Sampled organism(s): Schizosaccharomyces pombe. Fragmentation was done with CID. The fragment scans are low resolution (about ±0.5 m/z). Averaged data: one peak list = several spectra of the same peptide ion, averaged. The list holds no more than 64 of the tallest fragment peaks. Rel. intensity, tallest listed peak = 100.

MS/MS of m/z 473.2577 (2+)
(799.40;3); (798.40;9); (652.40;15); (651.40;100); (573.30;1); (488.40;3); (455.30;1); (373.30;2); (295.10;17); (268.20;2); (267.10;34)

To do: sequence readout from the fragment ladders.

Precursor neutral mass is 944.501 Da (m/z 473.2577, charge state 2+).

y ions read from the C-terminal end; the starting point is water plus a proton (19.018):
y? 373.30: +354.28 = a gap of unknown composition
y? 488.40: +115.10 = D
y? 651.40: +163.00 = Y
y? 798.40: +147.00 = F
The whole peptide (MH+) lies 147.11 above the last y ion, matching F

The b series goes from the N-terminus, and its starting value is a proton (1.007):
b2 295.10: +294.09 = tentatively F + F, or F + M(+15.99), or M + Y, or M(+15.99) + M(+15.99), order unknown
b4 573.30: +278.20 = tentatively D + Y, or F + M, or M + M(+15.99), order unknown
b6 799.40: +226.10 = tentatively E + P, or L/I + L/I, order unknown
The whole peptide (MH+ - H2O) lies 128.10 above the last b ion, matching K/Q

From these steps alone: FFYD[226.10 Da](K/Q).

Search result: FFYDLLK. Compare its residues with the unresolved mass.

Gap 226.10 -> LL (226.168)
Total: 944.501 Da calculated, 944.501 Da from the precursor.

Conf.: confident, 99%
Peak assignments: y3 (373.30); y4 (488.40); y5 (651.40); y6 (798.40); b2 (295.10); b4 (573.30); b6 (799.40); a2 (267.10); y5 M+1 (652.40)